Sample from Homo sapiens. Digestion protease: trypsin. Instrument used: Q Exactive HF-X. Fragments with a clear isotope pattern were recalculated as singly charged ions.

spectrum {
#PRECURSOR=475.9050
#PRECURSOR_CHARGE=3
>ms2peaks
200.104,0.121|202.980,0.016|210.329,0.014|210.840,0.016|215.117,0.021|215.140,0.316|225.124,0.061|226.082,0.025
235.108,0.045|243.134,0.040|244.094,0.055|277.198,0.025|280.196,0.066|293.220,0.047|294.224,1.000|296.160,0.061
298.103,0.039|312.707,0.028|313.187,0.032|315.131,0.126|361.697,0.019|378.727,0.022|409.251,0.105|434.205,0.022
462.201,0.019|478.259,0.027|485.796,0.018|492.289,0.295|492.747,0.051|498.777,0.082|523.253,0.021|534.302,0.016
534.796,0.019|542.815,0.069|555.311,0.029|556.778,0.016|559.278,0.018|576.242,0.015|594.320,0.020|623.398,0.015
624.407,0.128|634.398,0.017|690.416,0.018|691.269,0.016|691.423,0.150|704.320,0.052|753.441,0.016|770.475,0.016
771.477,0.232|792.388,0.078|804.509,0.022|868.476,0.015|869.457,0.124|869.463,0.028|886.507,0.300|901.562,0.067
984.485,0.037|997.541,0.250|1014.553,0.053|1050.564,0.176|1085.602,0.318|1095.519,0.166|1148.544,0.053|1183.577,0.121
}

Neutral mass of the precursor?
Taking the proton mass 1.00728 off the m/z and then multiplying by 3 gives 1424.693 Da.

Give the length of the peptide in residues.
11 residues.

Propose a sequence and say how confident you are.
EIAQDFK(+4.03)T(+79.97)DLR(+6.02) (prob. 99%)

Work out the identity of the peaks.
{"AQ internal": 200.104, "a(2)": 215.140, "b(2)-H2O": 225.124, "b(2)": 243.134, "QD internal": 244.094, "y(2)-NH3": 277.198, "FK(+4.03) internal": 280.196, "y(2)": 294.224, "b(3)-H2O": 296.160, "y(5)-H3PO4(2+)": 312.707, "IAQ internal": 313.187, "AQD internal": 315.131, "y(5)(2+)": 361.697, "y(3)": 409.251, "AQDF internal": 462.201, "y(4)-H3PO4": 492.289, "y(7)(2+)": 492.747, "y(8)(2+)": 556.778, "DFK(+4.03)T(+79.97) internal": 576.242, "y(5)-H3PO4": 624.407, "b(6)": 704.320, "y(6)-H3PO4": 771.477, "y(6)": 869.457, "y(7)-H3PO4": 886.507, "y(7)": 984.485, "y(8)-H3PO4": 1014.553, "y(9)-H3PO4": 1085.602, "y(8)-NH3": 1095.519, "y(9)": 1183.577}

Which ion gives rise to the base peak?
It is y(2) at m/z 294.224: the last 2 residues (LR), charge 1+.

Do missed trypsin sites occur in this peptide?
Missed sites: 0.

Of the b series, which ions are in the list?
b2 and b6.

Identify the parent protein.
Histone H3.3 (H3-3A, P84243), residues 74 to 84; the same sequence is also encoded elsewhere (other genes: 3).